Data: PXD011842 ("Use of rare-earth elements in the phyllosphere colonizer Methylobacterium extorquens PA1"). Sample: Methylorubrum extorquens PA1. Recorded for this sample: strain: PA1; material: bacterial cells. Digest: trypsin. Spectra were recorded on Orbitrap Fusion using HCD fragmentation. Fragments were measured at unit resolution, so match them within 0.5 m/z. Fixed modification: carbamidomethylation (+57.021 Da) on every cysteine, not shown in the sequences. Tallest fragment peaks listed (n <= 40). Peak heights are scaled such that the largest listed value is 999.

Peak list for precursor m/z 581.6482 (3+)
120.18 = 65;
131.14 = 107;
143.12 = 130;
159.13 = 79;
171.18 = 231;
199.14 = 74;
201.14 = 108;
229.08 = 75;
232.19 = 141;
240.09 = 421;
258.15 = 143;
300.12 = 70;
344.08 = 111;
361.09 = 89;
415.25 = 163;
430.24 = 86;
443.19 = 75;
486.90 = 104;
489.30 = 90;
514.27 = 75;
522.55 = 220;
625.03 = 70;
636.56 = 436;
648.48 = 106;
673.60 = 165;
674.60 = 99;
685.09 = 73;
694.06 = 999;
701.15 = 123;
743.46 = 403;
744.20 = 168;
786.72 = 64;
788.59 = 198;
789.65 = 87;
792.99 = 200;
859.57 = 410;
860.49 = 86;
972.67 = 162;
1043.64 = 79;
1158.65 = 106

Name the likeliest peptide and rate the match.
GTVVDLDALADALKEGR (near certain, 99%)

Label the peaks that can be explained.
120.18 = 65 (?);
131.14 = 107 (a2);
143.12 = 130 (?);
159.13 = 79 (b2);
171.18 = 231 (?);
199.14 = 74 (?);
201.14 = 108 (?);
229.08 = 75 (?);
232.19 = 141 (y2);
240.09 = 421 (b3-H2O);
258.15 = 143 (b3);
300.12 = 70 (?);
344.08 = 111 (y3-NH3);
361.09 = 89 (y3);
415.25 = 163 (?);
430.24 = 86 (y8(2+));
443.19 = 75 (b9(2+));
486.90 = 104 (y9(2+));
489.30 = 90 (y4);
514.27 = 75 (?);
522.55 = 220 (y10(2+));
625.03 = 70 (?);
636.56 = 436 (y12(2+));
648.48 = 106 (?);
673.60 = 165 (y6);
674.60 = 99 (?);
685.09 = 73 (y13-H2O(2+));
694.06 = 999 (y13(2+));
701.15 = 123 (?);
743.46 = 403 (y14(2+));
744.20 = 168 (?);
786.72 = 64 (?);
788.59 = 198 (y7);
789.65 = 87 (y7 13C);
792.99 = 200 (y15(2+));
859.57 = 410 (y8);
860.49 = 86 (y8 13C);
972.67 = 162 (y9);
1043.64 = 79 (y10);
1158.65 = 106 (y11)

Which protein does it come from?
D-3-phosphoglycerate dehydrogenase (BK022_16660, A0A1S1P408), residues 242 to 258 (shared; other genes: 1).

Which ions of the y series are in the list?
y2, y3, y4, y6, y7, y8, y9, y10, y11, y12, y13, y14 and y15.

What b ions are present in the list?
b2, b3 and b9.